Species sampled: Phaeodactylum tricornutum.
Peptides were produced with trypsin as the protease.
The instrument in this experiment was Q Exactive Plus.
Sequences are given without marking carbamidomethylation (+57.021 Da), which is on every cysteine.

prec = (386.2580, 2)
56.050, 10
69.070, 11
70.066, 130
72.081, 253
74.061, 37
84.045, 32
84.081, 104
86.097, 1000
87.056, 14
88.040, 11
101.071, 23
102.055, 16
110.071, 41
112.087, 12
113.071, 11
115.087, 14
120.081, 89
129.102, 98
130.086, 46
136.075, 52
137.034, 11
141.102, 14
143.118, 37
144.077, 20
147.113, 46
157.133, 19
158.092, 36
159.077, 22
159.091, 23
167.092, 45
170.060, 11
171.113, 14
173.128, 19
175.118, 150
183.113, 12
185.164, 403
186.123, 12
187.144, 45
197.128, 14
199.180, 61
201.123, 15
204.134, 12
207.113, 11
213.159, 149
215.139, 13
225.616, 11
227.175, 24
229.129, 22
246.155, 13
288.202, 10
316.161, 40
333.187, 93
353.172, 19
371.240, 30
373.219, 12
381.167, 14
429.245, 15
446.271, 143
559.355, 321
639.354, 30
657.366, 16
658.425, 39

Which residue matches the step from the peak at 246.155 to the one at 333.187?
They sit 87.032 apart, and that matches serine (S) (residue mass 87.032).

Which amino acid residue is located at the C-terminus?
The residue is arginine (R).

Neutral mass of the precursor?
770.501 Da, obtained as 2 × (m/z − 1.00728).

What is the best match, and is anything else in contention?
LVILSAR [99%]

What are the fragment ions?
| m/z | ion |
|---|---|
| 72.081 | imm(V) |
| 86.097 | imm(L/I) |
| 112.087 | imm(R-NH3) |
| 158.092 | y1-NH3 |
| 159.077 | internal SA |
| 173.128 | internal LS-CO |
| 175.118 | y1 |
| 183.113 | internal LS-H2O |
| 185.164 | a2 |
| 199.180 | internal IL-CO |
| 201.123 | internal LS |
| 213.159 | b2 |
| 227.175 | internal IL |
| 229.129 | y2-NH3 |
| 246.155 | y2 |
| 316.161 | y3-NH3 |
| 333.187 | y3 |
| 429.245 | y4-NH3 |
| 446.271 | y4 |
| 559.355 | y5 |
| 658.425 | y6 |

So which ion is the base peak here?
m/z 86.097 is labelled imm(L/I), which refers to the immonium ion of leucine or isoleucine.